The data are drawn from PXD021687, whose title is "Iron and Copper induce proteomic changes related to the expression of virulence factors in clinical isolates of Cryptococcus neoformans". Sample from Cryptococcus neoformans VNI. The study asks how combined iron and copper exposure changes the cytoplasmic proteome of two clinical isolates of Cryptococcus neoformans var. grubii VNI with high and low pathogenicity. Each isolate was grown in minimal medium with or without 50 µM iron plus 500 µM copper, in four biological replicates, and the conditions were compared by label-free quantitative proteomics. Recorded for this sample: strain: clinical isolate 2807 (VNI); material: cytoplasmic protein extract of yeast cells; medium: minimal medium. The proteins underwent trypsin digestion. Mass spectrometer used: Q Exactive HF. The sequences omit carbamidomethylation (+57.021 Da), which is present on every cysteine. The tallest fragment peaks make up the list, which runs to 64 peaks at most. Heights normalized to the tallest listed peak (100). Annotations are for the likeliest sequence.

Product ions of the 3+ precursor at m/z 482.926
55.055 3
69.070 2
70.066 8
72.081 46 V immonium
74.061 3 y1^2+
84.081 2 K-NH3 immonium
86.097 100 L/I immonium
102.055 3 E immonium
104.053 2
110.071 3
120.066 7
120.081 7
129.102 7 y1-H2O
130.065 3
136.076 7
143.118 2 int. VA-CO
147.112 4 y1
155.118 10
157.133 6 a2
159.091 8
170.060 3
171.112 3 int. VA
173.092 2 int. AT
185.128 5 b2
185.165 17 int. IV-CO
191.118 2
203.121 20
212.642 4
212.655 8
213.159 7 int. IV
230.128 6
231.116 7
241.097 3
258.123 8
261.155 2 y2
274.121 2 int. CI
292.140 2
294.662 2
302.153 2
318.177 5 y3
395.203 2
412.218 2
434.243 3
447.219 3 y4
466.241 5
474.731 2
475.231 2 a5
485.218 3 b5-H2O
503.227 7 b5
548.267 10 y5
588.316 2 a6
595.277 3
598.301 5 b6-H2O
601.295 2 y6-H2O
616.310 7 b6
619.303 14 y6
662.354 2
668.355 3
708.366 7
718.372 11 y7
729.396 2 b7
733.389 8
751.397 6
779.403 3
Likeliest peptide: LAGTCIIVATEGNK, near certain, 99%
Molecular formula: C61H107N17O21S; Calculated monoisotopic mass: 1445.7548 Da; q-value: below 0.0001; From protein: UTP--glucose-1-phosphate uridylyltransferase (CNAG_02748, J9VMZ2); Protein positions: 467-480; Taxon: Cryptococcus neoformans